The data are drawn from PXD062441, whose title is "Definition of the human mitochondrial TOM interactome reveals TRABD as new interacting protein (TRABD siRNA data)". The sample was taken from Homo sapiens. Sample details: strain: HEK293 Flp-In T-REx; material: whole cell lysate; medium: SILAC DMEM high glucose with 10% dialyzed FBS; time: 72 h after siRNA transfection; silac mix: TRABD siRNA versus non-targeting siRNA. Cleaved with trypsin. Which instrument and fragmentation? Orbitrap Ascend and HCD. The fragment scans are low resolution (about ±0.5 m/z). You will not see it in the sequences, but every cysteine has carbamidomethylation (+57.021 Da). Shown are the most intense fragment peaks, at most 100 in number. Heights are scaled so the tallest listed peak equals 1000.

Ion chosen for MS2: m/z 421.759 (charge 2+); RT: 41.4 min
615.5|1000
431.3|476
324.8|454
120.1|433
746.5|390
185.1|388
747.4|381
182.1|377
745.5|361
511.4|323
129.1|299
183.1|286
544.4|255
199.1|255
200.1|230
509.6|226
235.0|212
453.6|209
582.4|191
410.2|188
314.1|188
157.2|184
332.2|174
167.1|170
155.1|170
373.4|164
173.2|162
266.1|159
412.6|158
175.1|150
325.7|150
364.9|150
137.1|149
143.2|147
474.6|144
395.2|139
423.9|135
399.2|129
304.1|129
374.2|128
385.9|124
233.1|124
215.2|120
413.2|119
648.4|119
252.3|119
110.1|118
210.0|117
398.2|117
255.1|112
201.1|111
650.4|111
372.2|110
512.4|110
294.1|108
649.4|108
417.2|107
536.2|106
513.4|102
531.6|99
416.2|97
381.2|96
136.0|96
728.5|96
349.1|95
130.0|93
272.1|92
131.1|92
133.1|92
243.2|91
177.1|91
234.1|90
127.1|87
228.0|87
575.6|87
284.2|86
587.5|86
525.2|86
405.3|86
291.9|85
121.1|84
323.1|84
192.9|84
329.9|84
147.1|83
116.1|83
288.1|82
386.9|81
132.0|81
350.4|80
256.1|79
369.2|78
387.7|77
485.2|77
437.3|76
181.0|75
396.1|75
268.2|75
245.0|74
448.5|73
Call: QVAIVFR(+10), fairly high
Mods: a heavy SILAC label on R7 | Calculated mass: 841.5049 Da | Explained intensity: 21% | Protein: Transcription factor p65 (RELA, Q04206) | Position in protein: 247-253 | Taxon: Homo sapiens | Precursor neutral mass: 841.503 Da | Stretches of unproven order: Q1-V2
Peak annotations:
185.1	y1
332.2	y2
431.3	y3
544.4	y4
615.5	y5
511.4	b5
395.2	b4-NH3
120.1	Imm-F
512.4	b5 isotope